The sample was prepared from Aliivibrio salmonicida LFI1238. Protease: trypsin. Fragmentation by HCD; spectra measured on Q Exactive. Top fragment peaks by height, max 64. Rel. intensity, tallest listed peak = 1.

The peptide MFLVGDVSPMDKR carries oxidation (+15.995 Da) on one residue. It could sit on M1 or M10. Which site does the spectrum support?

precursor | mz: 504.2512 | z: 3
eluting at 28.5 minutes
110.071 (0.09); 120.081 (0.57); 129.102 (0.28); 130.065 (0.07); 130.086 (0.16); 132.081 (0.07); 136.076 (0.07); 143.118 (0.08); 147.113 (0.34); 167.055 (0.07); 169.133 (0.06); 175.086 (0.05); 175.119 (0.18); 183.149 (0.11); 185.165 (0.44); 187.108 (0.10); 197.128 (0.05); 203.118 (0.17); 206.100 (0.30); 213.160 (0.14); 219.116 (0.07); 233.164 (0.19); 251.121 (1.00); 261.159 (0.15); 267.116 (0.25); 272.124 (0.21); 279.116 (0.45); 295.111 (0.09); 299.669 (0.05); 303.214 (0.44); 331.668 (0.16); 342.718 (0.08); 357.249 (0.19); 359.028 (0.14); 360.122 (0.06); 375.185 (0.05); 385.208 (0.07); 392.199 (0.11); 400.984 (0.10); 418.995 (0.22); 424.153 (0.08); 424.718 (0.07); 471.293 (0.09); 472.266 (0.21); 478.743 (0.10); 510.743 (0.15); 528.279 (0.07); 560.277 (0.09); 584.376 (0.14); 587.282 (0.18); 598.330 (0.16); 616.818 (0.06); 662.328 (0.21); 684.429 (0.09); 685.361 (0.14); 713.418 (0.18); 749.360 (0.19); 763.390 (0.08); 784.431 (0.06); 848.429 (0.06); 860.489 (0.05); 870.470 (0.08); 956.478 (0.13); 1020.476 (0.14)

For b2 at 279.116, y5 at 662.328 and y6 at 749.360, M10 gives a match and placement on M1 gives none. Assigned site M10: MFLVGDVSPM[Oxidation]DKR.

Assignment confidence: 0.99
Peak identities:
Imm-F 120.081
y1 175.119
a2 251.121
VGD internal 272.124
b2 279.116
y5-CH4SO++ 299.669
y2 303.214
y5++ 331.668
PM[Oxidation]D internal 360.122
y6++ 375.185
LVGD internal 385.208
b3 392.199
y7++ 424.718
y9-CH4SO++ 478.743
y9++ 510.743
y10-CH4SO++ 528.279
y10++ 560.277
y5-CH4SO 598.330
y11++ 616.818
y5 662.328
y6-CH4SO 685.361
y6 749.360
y7-CH4SO 784.431
y7 848.429
y9-CH4SO 956.478
y9 1020.476